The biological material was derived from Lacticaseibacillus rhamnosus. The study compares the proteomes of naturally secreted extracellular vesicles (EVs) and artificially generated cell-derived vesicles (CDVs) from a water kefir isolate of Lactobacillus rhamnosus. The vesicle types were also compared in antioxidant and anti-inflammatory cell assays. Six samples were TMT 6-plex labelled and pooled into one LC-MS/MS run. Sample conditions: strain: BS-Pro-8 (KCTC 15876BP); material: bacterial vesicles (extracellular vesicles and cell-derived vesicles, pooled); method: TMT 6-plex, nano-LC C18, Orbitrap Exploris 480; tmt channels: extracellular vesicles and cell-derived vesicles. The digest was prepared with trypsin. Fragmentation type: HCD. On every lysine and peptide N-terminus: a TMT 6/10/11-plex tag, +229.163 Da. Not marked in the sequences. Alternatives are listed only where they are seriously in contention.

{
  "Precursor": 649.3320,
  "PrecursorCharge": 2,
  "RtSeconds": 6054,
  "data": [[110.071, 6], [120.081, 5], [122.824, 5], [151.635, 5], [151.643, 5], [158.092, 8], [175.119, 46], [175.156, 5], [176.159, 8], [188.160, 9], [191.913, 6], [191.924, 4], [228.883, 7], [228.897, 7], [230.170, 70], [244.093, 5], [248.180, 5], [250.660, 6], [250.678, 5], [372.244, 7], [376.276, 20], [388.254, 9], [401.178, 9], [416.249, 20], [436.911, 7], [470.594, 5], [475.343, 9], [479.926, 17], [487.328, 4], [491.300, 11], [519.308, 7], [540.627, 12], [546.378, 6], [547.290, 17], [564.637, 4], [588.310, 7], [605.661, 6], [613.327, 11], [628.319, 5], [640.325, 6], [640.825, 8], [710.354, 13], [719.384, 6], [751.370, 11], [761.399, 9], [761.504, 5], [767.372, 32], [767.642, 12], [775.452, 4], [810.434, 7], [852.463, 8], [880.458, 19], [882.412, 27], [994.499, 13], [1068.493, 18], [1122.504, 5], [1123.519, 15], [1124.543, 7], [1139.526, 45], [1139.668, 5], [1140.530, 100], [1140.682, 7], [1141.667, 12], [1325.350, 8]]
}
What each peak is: y1-NH3 158.09 | y1 175.12 | intact tag 230.17 | a1 388.25 | y3-NH3 401.18 | b1 416.25 | b2 547.29 | y5 588.31 | precursor-H2O(2+) 640.33 | precursor-H2O(2+)+i 640.83 | b3 710.35 | y6 751.37 | b4 767.37 | a5 852.46 | b5 880.46 | y7 882.41 | b6 994.50
Proposed peptide: WMYGLNER (prob. 0.99)
Intensity explained: 40%; Bond coverage: 7 of 7; Protein's organism: Lacticaseibacillus rhamnosus; Measured neutral mass: 1296.649 Da; Order not fixed by the main ion series: none